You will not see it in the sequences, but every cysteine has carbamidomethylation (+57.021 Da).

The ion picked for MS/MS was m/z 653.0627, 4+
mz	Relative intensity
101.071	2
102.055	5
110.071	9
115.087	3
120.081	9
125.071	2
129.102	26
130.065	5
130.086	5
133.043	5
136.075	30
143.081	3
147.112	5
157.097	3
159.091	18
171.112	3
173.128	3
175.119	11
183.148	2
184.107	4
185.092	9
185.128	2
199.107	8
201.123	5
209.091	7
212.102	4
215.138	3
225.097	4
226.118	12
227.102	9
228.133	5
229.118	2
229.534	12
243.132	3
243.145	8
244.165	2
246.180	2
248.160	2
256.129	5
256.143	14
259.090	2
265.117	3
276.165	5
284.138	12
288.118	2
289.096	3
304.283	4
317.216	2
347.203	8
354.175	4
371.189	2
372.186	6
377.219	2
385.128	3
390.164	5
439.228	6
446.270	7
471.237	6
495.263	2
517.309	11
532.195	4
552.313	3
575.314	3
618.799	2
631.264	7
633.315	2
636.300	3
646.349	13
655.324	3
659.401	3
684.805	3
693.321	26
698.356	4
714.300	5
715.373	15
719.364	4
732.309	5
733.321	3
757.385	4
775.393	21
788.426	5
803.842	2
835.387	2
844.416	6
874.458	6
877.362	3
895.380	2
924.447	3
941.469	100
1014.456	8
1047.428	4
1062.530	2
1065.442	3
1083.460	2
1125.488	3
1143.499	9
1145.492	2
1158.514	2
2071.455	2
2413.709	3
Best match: NKEGSGDGGRAELNPWPEYIYTR (very high, 98%)
PTMs: none; Calculated mass: 2608.2306 Da; Mass error: -3.4 ppm; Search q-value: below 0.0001; Protein: Threonine--tRNA ligase 1, cytoplasmic (TARS1, P26639); Position in protein: 35-57; Organism: Homo sapiens; Observed mass: 2608.222 Da
Peaks accounted for: y1 at 175.119 | y2 at 276.165 | y3 at 439.228 | y4 at 552.313 | y5 at 715.373 | y6 at 844.416 | y7 at 941.469 | y7(2+) at 471.237 | b2 at 243.145 | b3 at 372.186 | b12 at 1158.514 | b13(2+) at 636.300 | b14(2+) at 693.321 | y7-NH3 at 924.447 | b2-NH3 at 226.118 | b3-H2O at 354.175 | b14-NH3(2+) at 684.805 | int NP-CO at 184.107 | int PE-CO at 199.107 | int PE-H2O at 209.091 | int NP at 212.102 | int EL-CO at 215.138 | int PE at 227.102 | int LN at 228.133 | int EL at 243.132 | int PW-CO at 256.143 | int YT at 265.117 | int PW at 284.138 | int PEY at 390.164 | imm(E) at 102.055 | imm(Y) at 136.075 | imm(W) at 159.091

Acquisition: Sample source (organism): Homo sapiens. Experimental condition: strain: HEK293T; material: cells, streptavidin pull-down of biotinylated proteins; treatment: biotin; dose: 500 µM biotin; time: 3 h biotin labelling; medium: DMEM with 10% fetal bovine serum. The enzyme used for digestion was trypsin. Instrument: LTQ Orbitrap Velos, HCD.